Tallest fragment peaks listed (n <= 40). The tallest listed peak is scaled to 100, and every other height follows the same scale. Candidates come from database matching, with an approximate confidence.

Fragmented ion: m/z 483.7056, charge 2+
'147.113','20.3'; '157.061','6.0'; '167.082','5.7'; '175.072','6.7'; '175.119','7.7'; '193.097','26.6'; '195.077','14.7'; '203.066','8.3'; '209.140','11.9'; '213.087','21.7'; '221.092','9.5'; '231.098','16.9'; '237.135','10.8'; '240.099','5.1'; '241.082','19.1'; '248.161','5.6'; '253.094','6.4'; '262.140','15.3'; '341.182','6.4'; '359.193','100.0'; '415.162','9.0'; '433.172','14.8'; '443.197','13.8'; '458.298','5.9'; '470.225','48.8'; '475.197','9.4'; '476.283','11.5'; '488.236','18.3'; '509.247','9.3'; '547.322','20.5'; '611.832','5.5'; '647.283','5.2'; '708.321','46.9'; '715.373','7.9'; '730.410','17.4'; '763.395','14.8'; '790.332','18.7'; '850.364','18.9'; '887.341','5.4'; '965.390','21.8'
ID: EEGYEPDK (confidence 99%)
PTMs: none; Share of listed intensity explained: 55%; Bonds covered: 5 of 7; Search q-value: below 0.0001; Taxon: Mus musculus; Observed mass: 965.397 Da; Order taken from the database: G3-Y4
What each peak is: y1 at 147.113, internal GY-28 at 193.097, internal PD at 213.087, internal GY at 221.092, a2 at 231.098, b2-18 at 241.082, y2 at 262.140, y3-18 at 341.182, y3 at 359.193, y4-18 at 470.225, parent-17^2 at 475.197, y4 at 488.236, y6 at 708.321

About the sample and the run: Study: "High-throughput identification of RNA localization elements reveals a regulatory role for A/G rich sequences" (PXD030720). Sample: Mus musculus. Desthiobiotinylated in vitro transcribed RNA probes on streptavidin beads incubated with differentiated CAD or N2a cell lysate; eluates TCA-precipitated, microwave-assisted trypsin digestion; nanoAcquity UPLC with Q Exactive, HCD; MaxQuant label-free. Experimental condition: material: RNA pull-down eluate from differentiated neuronal cell lysate; extract: desthiobiotinylated RNA affinity purification. The digestion used trypsin. Run on Q Exactive HF. Note that fragments of known charge are reported as if singly charged.